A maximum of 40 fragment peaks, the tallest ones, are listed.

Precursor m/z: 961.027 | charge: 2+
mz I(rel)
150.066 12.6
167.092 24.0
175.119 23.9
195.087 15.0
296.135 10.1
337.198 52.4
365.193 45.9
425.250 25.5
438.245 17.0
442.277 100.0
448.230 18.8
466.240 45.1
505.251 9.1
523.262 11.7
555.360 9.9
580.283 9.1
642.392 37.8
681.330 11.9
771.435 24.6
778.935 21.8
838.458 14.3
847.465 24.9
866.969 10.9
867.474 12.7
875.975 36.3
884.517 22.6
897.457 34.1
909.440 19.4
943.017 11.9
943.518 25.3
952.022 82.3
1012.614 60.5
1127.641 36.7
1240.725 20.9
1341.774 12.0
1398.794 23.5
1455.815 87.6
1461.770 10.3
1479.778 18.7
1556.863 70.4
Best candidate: GLGHTGGTIDKLESIPGLR
Confidence in the match: confident, 99%
PTMs: none; Molecular formula: C83H141N25O27; Calculated monoisotopic mass: 1920.0429 Da; Explained intensity: 93%; Bond coverage: 15 of 18; From protein: thymidine phosphorylase (pdp, B5Y8P2); Observed mass: 1920.039 Da
Fragment matches:
GH-28 internal 167.092
y1 175.119
GH internal 195.087
GHT internal 296.135
a4 337.198
b4 365.193
y4-17 425.250
a5 438.245
y4 442.277
b5-18 448.230
b5 466.240
b6-18 505.251
b6 523.262
y5 555.360
b7 580.283
y6 642.392
b8 681.330
y7 771.435
y15^2+ 778.935
y16-18^2+ 838.458
y16^2+ 847.465
y17-18^2+ 866.969
y17-18^2+ isotope 867.474
y17^2+ 875.975
y8 884.517
b10 909.440
precursor-18^2+ 952.022
y9 1012.614
y10 1127.641
y11 1240.725
y12 1341.774
y13 1398.794
y14 1455.815
b15-18 1461.770
b15 1479.778
y15 1556.863

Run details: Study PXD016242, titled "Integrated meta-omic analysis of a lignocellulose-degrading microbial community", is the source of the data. Sample details: organism: SEM1b microbial consortium (Ruminiclostridium thermocellum, Coprothermobacter proteolyticus, Methanothermobacter thermautotrophicus and others); material: cells from culture; medium: spruce cellulose medium; time: 13 h. Enzyme: trypsin. MS2 spectra: HCD, acquired on Q Exactive.